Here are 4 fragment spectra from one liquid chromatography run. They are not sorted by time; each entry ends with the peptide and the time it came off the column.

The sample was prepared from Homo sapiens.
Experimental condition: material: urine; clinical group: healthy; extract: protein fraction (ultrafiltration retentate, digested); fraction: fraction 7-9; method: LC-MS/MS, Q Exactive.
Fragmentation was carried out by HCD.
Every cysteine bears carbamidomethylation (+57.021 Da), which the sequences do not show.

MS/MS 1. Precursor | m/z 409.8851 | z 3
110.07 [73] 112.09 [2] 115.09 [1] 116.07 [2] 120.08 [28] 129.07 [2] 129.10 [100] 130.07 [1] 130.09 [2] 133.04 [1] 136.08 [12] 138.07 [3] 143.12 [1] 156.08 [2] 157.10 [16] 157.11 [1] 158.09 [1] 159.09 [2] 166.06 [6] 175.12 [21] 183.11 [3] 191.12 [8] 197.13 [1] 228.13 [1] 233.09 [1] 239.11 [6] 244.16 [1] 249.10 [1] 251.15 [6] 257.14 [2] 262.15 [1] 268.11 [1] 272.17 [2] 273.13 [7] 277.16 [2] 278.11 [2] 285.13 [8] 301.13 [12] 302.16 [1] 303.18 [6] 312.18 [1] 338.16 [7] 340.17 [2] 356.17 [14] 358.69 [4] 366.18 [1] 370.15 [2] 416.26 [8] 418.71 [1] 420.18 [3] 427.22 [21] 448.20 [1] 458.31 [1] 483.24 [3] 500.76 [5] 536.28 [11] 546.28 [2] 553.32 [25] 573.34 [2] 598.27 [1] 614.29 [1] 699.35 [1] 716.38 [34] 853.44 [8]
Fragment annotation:
* 110.07 = immonium H
* 112.09 = immonium R-NH3
* 120.08 = immonium F
* 129.10 = a2
* 136.08 = immonium Y
* 157.10 = b2
* 157.11 = y1-H2O
* 158.09 = y1-NH3
* 175.12 = y1
* 228.13 = b3
* 251.15 = internal HL
* 257.14 = internal FH-CO
* 273.13 = internal HY-CO
* 277.16 = y4²⁺
* 285.13 = internal FH
* 301.13 = internal HY
* 303.18 = y2
* 356.17 = internal AFH
* 358.69 = y5²⁺
* 416.26 = y3
* 418.71 = y6-NH3²⁺
* 427.22 = y6²⁺
* 448.20 = internal FHY
* 500.76 = y7²⁺
* 536.28 = y8²⁺
* 553.32 = y4
* 699.35 = y5-NH3
* 716.38 = y5
* 853.44 = y6
Candidate sequences:
  GVAFHYHLQR (0.99)
RT (min): 22.6

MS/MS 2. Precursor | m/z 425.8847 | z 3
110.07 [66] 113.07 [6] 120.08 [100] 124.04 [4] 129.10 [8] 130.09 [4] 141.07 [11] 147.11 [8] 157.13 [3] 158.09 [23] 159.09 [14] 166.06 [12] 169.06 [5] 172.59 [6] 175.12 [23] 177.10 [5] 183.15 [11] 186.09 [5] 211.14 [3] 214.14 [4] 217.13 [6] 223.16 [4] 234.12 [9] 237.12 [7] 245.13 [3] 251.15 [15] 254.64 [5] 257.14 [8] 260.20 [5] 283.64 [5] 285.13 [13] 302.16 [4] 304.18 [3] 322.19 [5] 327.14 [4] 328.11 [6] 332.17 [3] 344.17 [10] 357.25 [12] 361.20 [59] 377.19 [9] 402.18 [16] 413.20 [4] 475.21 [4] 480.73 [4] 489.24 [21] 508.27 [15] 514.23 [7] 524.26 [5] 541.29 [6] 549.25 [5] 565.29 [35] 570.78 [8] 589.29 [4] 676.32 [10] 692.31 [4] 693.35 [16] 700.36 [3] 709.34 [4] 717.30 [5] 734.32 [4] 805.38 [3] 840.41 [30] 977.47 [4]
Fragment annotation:
* 110.07 = immonium H
* 120.08 = immonium F
* 158.09 = a2
* 159.09 = immonium W
* 169.06 = b2-NH3
* 172.59 = y2-NH3²⁺
* 175.12 = y1
* 186.09 = b2
* 223.16 = internal IH-CO
* 251.15 = internal IH
* 254.64 = y3²⁺
* 257.14 = internal HF-CO
* 283.64 = b5-NH3²⁺
* 285.13 = internal HF
* 322.19 = internal AIH
* 344.17 = y2-NH3
* 361.20 = y2
* 480.73 = y7-NH3²⁺
* 489.24 = y7²⁺
* 508.27 = y3
* 565.29 = y4
* 676.32 = y5-NH3
* 693.35 = y5
* 840.41 = y6
* 977.47 = y7
Candidate sequences:
  NAIHFQGFWR (0.99)
RT (min): 35.3

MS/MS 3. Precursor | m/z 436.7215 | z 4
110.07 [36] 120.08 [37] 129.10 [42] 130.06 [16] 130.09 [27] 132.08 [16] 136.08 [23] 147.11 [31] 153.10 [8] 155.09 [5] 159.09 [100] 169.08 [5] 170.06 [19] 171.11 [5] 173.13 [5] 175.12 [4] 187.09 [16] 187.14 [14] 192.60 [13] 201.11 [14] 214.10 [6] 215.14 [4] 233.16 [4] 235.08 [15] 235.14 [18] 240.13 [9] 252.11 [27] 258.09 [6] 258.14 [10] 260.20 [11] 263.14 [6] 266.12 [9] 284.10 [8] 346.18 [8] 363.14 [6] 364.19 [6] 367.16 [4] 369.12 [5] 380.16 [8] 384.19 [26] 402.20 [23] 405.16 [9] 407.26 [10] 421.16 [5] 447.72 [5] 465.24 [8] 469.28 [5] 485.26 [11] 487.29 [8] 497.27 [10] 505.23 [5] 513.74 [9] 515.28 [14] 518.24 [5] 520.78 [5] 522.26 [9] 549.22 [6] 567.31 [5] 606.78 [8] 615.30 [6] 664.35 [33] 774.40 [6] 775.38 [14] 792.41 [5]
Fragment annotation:
* 110.07 = immonium H
* 120.08 = immonium F
* 129.10 = y1-H2O
* 130.09 = y1-NH3
* 147.11 = y1
* 159.09 = immonium W
* 192.60 = b4-H2O²⁺
* 240.13 = b2-H2O
* 252.11 = internal NH
* 258.09 = internal PC
* 258.14 = b2
* 260.20 = y2
* 266.12 = internal HQ
* 380.16 = internal NHQ
* 384.19 = b4-H2O
* 402.20 = b4
* 405.16 = internal PCF
* 407.26 = y3
* 465.24 = y7²⁺
* 487.29 = a5
* 497.27 = b5-H2O
* 513.74 = y8-NH3²⁺
* 515.28 = b5
* 518.24 = internal PCFL
* 522.26 = y8²⁺
* 606.78 = y9-NH3²⁺
* 615.30 = y9²⁺
* 664.35 = y5
* 775.38 = y6-NH3
* 792.41 = y6
Candidate sequences:
  KEGSIWNHQPCFLK (0.99)
RT (min): 29.2

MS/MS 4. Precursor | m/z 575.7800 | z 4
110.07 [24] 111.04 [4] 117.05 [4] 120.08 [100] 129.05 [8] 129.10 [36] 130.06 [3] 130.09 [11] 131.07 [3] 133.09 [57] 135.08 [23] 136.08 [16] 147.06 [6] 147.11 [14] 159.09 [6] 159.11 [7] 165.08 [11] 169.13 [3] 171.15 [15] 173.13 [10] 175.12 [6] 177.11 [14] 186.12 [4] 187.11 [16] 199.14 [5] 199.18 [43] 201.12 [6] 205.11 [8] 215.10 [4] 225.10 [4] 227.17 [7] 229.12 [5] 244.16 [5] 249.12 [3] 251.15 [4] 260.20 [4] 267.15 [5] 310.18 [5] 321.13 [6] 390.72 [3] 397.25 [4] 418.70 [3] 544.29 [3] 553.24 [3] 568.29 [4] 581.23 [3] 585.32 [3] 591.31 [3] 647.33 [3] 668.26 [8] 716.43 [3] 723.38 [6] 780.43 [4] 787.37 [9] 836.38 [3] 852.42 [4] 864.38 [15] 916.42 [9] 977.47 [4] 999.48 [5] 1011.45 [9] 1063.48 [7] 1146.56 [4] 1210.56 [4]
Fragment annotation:
* 110.07 = immonium H
* 120.08 = immonium F
* 129.10 = y1-H2O
* 130.09 = y1-NH3
* 147.11 = y1
* 199.18 = a2
* 227.17 = b2
* 260.20 = y2
* 397.25 = y3
* 544.29 = y4
* 723.38 = y6-CH4SO
* 787.37 = y6
* 852.42 = y7-CH4SO
* 916.42 = y7
* 999.48 = y8-CH4SO
* 1063.48 = y8
* 1146.56 = y9-CH4SO
* 1210.56 = y9
Candidate sequences:
  IIDVNDHSPVFFENEM[+15.9949]HLK (0.99)
RT (min): 32.0